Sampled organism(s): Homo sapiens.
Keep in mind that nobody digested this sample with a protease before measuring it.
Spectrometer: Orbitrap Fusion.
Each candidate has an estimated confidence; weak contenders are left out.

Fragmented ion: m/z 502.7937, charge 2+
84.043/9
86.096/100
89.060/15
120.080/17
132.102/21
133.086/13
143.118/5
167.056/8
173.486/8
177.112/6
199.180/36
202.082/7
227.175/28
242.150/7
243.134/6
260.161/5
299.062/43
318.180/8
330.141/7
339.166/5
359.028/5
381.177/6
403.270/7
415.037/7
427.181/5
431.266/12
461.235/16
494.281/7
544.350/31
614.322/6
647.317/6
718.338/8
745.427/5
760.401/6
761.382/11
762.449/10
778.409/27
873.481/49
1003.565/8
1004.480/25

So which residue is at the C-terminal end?
Leucine or isoleucine, L/I.

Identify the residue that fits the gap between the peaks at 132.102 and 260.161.
Gap of 128.059 observed, consistent with residue mass 128.059 for glutamine (Q).

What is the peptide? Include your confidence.
ILFGLSNQL
Posterior probability: 99%
Other possibilities: -

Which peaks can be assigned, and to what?
86.096 (L/I immonium), 873.481 (b8+), 199.180 (a2+), 544.350 (b5+), 227.175 (b2+), 778.409 (y7+), 132.102 (y1+), 120.080 (F immonium), 461.235 (y4+), 431.266 (b4+), 761.382 (y7-NH3+), 84.043 (Q-NH3 immonium), 318.180 (int LFG), 403.270 (a4+), 330.141 (int SNQ), 242.150 (y2-H2O+), 494.281 (precursor-NH3++), 202.082 (int SN), 243.134 (y2-NH3+), 760.401 (y7-H2O+), 745.427 (b7+), 260.161 (y2+)

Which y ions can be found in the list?
y1, y2, y4 and y7.

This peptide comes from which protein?
Mucolipin-1 (MCOLN1, Q9GZU1), residues 81 to 89.